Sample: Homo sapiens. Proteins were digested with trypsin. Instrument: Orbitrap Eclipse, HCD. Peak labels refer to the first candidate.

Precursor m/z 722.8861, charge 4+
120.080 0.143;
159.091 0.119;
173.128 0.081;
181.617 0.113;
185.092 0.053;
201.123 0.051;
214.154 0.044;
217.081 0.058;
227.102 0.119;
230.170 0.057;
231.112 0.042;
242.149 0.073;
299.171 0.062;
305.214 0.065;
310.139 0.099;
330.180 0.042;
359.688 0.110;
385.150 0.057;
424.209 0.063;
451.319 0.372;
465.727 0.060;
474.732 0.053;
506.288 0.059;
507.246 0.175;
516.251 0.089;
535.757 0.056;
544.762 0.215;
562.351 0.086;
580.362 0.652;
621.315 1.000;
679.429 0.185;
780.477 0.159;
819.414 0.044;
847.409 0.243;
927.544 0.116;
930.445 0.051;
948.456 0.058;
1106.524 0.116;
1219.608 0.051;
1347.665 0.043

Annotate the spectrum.
451.319 = y1 +K[+304.2071], 580.362 = y2 +E, 679.429 = y3 +V, 780.477 = y4 +T, 927.544 = y5 +F, 506.288 = b3 +[+304.2071]-GGS, 621.315 = b4 +D, 847.409 = b6 +PE, 948.456 = b7 +T, 1106.524 = b9 +TG, 1219.608 = b10 +I, 1347.665 = b11 +Q, 562.351 = y2-H2O, 930.445 = b7-H2O, 819.414 = a6, 173.128 = internal TV-CO, 201.123 = internal TV, 214.154 = internal IQ-CO, 217.081 = internal SE, 227.102 = internal PE, 242.149 = internal IQ, 299.171 = internal GIQ, 120.080 = immonium F, 159.091 = immonium W, 305.214 = intact tag

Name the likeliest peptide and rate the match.
1. [+304.2071]-GGSDPETTGIQIWSEVFTVEK[+304.2071], probability 99%